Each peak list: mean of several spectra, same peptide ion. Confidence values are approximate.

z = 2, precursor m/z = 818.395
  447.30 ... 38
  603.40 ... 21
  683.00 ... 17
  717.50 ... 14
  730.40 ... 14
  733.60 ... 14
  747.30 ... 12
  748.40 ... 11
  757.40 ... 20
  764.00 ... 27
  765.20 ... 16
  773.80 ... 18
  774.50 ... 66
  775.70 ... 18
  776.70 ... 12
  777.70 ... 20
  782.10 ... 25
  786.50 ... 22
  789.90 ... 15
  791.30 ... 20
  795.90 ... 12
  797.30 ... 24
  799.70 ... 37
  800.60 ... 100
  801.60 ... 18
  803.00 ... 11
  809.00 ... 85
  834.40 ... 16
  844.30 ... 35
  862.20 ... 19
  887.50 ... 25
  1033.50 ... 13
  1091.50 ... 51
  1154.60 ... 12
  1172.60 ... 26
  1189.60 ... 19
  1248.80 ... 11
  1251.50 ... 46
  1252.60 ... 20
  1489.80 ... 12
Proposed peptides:
1. GLTIC(cam)GM(ox)IGNGVGENK (99%)
PTMs: carbamidomethylation on C5 and oxidation on M7
Intensity explained: 55%
Backbone bonds with an ion: 11 of 15
Protein match: Protein transport protein sec23-2 (sec232, O94672)
Residues whose order the peaks leave open: G6-M7, G11-V12, G13-N15
Annotation:
- 447.30: y_4
- 603.40: y_6
- 717.50: y_7
- 774.50: y_8
- 887.50: y_9
- 1091.50: y_11
- 1251.50: y_12
- 683.00: y_13++
- 733.60: y_14++
- 789.90: y_15++
- 862.20: b_8
- 1033.50: b_10
- 1189.60: b_12
- 1489.80: b_15
- 757.40: y_8-NH3
- 844.30: b_8-H2O
- 1172.60: b_12-NH3
- 809.00: precursor-H2O++
- 1252.60: y_12 isotope

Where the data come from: Taxonomy: Schizosaccharomyces pombe. Frag. method: CID. Fragment m/z values are accurate only to about 0.5.